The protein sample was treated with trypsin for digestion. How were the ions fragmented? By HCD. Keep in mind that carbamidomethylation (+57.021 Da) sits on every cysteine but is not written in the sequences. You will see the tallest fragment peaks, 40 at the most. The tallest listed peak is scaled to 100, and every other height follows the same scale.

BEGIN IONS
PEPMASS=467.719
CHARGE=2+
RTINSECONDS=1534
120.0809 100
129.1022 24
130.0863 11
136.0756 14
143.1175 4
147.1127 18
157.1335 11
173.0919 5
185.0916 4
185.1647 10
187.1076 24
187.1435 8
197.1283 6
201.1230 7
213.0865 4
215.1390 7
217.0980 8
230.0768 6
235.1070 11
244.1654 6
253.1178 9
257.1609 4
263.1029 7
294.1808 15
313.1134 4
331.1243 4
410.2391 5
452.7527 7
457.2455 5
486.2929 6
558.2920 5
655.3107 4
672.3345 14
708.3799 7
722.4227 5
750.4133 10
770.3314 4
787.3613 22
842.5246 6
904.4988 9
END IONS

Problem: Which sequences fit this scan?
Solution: FDNTYFK
Match confidence: almost certain
Next best: none

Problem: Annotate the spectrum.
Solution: 147.1127 y1, 294.1808 y2, 457.2455 y3, 558.2920 y4, 672.3345 y5, 787.3613 y6, 263.1029 b2, 129.1022 y1-H2O, 130.0863 y1-NH3, 655.3107 y5-NH3, 770.3314 y6-NH3, 235.1070 a2, 230.0768 int DN, 313.1134 int DNT-H2O, 331.1243 int DNT, 120.0809 immonium F, 136.0756 immonium Y

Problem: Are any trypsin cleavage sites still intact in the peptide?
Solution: No site was missed.

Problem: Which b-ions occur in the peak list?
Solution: b2.